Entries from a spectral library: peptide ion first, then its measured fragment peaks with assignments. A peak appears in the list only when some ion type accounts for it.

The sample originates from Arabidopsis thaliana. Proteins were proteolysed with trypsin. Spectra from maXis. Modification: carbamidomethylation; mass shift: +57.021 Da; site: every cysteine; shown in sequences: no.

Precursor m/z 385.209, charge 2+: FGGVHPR
272.174	100	y2
351.183	25	internal GGVH
409.236	35	y3
508.303	41	y4
565.320	29	y5
622.343	81	y6
Confidence: high, 99%

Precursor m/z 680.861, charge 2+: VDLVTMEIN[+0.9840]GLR
328.186	13	b3
345.225	25	y3
362.137	2	internal TME
442.244	3	y4-H2O
460.251	23	y4
573.335	15	y5
659.335	2	b6
702.379	27	y6
833.420	30	y7
916.454	4	y8-H2O
934.466	100	y8
1033.536	34	y9
1146.615	5	y10
1261.654	5	y11
Confidence: high, 99%

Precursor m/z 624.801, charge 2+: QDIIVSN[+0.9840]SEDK
227.062	10	b2-NH3
244.094	19	b2
262.139	20	y2
329.180	12	a3
339.167	24	b3-H2O
340.156	23	b3-NH3
357.178	36	b3
373.175	20	y3-H2O
453.237	16	b4-NH3
478.212	59	y4
575.229	15	y5-H2O
593.244	30	y5
615.796	18	parent-H2O(2+)
662.255	17	y6-H2O
680.272	100	y6
779.339	73	y7
892.425	33	y8
1005.514	25	y9
Confidence: high, 99%